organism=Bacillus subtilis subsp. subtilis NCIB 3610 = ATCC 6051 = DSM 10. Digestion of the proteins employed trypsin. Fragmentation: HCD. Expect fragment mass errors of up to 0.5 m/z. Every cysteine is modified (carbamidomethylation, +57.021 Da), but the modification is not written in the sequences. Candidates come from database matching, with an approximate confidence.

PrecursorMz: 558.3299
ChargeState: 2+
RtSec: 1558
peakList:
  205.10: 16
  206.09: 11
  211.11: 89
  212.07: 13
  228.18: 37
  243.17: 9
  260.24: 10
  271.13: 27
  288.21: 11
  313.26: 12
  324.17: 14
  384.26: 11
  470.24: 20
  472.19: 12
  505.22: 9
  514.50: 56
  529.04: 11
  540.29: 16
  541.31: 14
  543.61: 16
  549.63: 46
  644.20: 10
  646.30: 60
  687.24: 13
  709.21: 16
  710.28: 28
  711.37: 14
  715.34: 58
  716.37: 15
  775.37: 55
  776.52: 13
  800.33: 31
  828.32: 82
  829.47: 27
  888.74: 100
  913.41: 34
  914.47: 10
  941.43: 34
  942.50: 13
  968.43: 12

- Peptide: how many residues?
  10 residues long.

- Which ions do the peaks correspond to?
  288.21 y2
472.19 y4
646.30 y6
775.37 y7
888.74 y8
228.18 b2
470.24 b4
644.20 b6
715.34 b7
828.32 b8
941.43 b9
384.26 y3-NH3
211.11 b2-NH3
324.17 b3-NH3
540.29 b5-NH3
313.26 a3
271.13 y2-NH3 or y5-H2O^2+
549.63 precursor-H2O^2+
716.37 b7 13C
776.52 y7 13C
829.47 b8 13C
942.50 b9 13C

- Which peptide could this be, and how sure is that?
  ARIESSALIR
Confidence: almost certain, 99%

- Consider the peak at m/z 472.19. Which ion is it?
  m/z 472.19 is due to y4, that is, the last 4 residues (ALIR), charge 1+.